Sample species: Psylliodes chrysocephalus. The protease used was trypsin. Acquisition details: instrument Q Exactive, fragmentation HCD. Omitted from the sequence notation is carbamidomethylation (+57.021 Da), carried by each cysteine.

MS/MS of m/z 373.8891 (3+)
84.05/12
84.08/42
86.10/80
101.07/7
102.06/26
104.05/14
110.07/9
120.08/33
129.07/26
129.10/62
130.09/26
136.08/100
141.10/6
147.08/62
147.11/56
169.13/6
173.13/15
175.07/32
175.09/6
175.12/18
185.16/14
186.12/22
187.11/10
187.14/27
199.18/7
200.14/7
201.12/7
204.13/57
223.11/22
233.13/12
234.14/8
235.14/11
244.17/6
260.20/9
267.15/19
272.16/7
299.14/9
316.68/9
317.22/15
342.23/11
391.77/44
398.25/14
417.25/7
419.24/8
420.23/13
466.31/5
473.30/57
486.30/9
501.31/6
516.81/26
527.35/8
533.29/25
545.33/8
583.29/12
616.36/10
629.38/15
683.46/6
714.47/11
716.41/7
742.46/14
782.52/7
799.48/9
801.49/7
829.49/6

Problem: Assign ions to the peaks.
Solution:
- 147.11: y1
- 204.13: y2
- 317.22: y3
- 527.35: y5
- 683.46: y6
- 342.23: y6++
- 782.52: y7
- 391.77: y7++
- 473.30: y8++
- 516.81: y9++
- 175.07: b2
- 129.10: y1-H2O
- 130.09: y1-NH3
- 186.12: y2-H2O
- 187.11: y2-NH3
- 147.08: a2
- 419.24: internal YVR
- 466.31: internal VRPL
- 84.08: immonium K-NH3
- 86.10: immonium L/I
- 136.08: immonium Y

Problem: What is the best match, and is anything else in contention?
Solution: SSYVRPLIGK (almost certain)

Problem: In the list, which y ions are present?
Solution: y1, y2, y3, y5, y6, y7, y8 and y9.

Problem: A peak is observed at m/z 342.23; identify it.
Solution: The signal at m/z 342.23 is annotated y6++: the last 6 residues (RPLIGK), charge 2+.